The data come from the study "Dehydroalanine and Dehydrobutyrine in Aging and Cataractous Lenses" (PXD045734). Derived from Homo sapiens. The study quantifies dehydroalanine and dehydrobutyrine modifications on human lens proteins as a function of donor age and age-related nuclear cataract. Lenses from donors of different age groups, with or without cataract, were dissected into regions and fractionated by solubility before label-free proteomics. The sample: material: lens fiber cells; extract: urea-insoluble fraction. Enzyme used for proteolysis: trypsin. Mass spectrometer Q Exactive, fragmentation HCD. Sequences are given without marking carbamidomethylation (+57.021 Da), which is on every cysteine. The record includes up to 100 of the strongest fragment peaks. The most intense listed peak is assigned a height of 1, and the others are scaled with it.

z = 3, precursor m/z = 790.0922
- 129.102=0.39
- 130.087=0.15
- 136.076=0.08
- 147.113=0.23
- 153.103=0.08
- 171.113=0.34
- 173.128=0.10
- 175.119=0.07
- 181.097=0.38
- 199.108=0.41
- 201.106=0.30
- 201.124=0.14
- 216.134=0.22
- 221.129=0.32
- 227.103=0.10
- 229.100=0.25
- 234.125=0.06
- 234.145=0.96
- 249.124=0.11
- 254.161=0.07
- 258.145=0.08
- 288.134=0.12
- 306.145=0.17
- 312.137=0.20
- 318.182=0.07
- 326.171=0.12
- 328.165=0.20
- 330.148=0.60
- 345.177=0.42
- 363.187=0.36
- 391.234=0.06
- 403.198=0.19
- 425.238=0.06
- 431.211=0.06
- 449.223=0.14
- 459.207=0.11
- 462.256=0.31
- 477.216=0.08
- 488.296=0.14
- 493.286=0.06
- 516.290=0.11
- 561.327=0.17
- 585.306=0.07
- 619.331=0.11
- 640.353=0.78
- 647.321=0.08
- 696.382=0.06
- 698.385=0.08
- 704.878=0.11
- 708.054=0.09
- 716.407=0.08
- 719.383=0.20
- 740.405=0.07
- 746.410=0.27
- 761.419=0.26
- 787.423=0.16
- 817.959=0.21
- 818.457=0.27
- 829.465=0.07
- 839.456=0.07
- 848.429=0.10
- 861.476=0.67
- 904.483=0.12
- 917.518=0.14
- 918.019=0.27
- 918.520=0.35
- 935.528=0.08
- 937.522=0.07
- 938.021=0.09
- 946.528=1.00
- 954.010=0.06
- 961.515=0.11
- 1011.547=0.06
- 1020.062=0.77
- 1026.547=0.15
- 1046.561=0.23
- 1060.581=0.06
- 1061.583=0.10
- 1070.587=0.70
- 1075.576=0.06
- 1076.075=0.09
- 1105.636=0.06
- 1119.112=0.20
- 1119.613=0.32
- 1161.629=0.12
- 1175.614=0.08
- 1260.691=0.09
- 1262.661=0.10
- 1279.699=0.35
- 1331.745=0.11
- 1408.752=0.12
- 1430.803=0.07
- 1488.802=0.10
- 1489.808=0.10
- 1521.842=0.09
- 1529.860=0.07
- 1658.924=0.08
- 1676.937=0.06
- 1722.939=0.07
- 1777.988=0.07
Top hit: MPTFGLSLLEPRPAAPEVVESK, probability 99%
Mods: none | Elemental formula: C107H174N26O32S | Calculated mass: 2367.2508 Da | Matched intensity: 80% | Backbone bonds with an ion: 17 of 21 | Source protein: Periaxin (PRX, Q9BXM0) | Location: 393-414 | Stretches of unproven order: P11-R12, P13-A15, P16-E17
Identified fragments: 147.11 -> y1; 234.15 -> y2; 363.19 -> y3; 462.26 -> y4; 561.33 -> y5; 787.42 -> y7; 1026.55 -> y10; 1279.70 -> y12; 640.35 -> y12^2; 1408.75 -> y13; 704.88 -> y13^2; 761.42 -> y14^2; 817.96 -> y15^2; 861.48 -> y16^2; 918.02 -> y17^2; 946.53 -> y18^2; 1020.06 -> y19^2; 1070.59 -> y20^2; 1119.11 -> y21^2; 746.41 -> y21^3; 229.10 -> b2; 330.15 -> b3; 477.22 -> b4; 647.32 -> b6; 954.01 -> b18^2; 129.10 -> y1-H2O; 130.09 -> y1-NH3; 216.13 -> y2-H2O; 345.18 -> y3-H2O; 937.52 -> y18-H2O^2; 938.02 -> y18-NH3^2; 1011.55 -> y19-NH3^2; 1061.58 -> y20-H2O^2; 312.14 -> b3-H2O; 459.21 -> b4-H2O; 201.11 -> a2; 449.22 -> a4; 619.33 -> a6; 171.11 -> internal GL; 173.13 -> internal LS-CO; 181.10 -> internal PT-H2O; 199.11 -> internal PT; 201.12 -> internal LS; 221.13 -> internal TF-CO; 227.10 -> internal EP; 249.12 -> internal TF; 254.16 -> internal PR; 258.15 -> internal GLS; 288.13 -> internal TFG-H2O; 306.15 -> internal TFG; 318.18 -> internal FGL; 326.17 -> internal PEV; 403.20 -> internal PTFG; 425.24 -> internal PEVV; 493.29 -> internal PRPAA; 818.46 -> y15^2 iso1; 918.52 -> y17^2 iso1; 1119.61 -> y21^2 iso1